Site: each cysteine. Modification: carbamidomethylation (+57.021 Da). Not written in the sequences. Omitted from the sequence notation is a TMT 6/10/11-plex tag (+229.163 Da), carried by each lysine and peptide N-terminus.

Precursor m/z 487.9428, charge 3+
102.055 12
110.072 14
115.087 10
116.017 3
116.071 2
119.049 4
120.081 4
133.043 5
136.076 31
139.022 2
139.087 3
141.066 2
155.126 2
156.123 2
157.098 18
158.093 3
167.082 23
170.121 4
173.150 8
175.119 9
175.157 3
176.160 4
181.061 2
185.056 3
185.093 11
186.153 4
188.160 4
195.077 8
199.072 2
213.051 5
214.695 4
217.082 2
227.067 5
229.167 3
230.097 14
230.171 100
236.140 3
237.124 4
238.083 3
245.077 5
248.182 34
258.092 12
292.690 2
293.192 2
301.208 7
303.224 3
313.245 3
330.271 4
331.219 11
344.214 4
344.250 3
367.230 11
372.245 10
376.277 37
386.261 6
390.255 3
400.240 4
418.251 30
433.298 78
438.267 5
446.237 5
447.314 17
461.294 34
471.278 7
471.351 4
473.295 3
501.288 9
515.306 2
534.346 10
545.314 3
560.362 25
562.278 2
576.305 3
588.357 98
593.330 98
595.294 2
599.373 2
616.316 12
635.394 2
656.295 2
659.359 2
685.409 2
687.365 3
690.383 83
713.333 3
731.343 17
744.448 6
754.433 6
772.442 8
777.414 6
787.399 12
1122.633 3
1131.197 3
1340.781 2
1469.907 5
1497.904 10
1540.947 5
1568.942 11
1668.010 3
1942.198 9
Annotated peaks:
  376.277 y1 +K
  433.298 y2 +G
  593.330 y3 +C
  690.383 y4 +P
  777.414 y5 +S
  331.219 b1 +T
  418.251 b2 +S
  588.357 b4 +AV
  685.409 b5 +P
  772.442 b6 +S
  576.305 y3-NH3
  400.240 b2-H2O
  471.278 b3-H2O
  754.433 b6-H2O
  303.224 a1
  390.255 a2
  461.294 a3
  560.362 a4
  744.448 a6
  157.098 int(PS-CO)
  167.082 int(PS-H2O)
  185.093 int(PS)
  230.097 int(PC-CO)
  258.092 int(PC)
  133.043 immonium C(cam)
  230.171 whole tag
Likeliest peptide: TSAVPSPCGK (0.99)
Modified residues: only the fixed ones
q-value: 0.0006
From protein: Very long-chain specific acyl-CoA dehydrogenase, mitochondrial (ACADVL, P49748)
Protein positions: 230-239
Taxon: Homo sapiens
Order not shown by the fragments: A3-V4

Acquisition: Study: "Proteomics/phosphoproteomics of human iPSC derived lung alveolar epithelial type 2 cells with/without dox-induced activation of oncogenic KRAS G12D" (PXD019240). Sample origin: Homo sapiens. The proteins underwent trypsin digestion. Analysis was carried out on Q Exactive HF-X. Note that fragments of known charge are reported as if singly charged.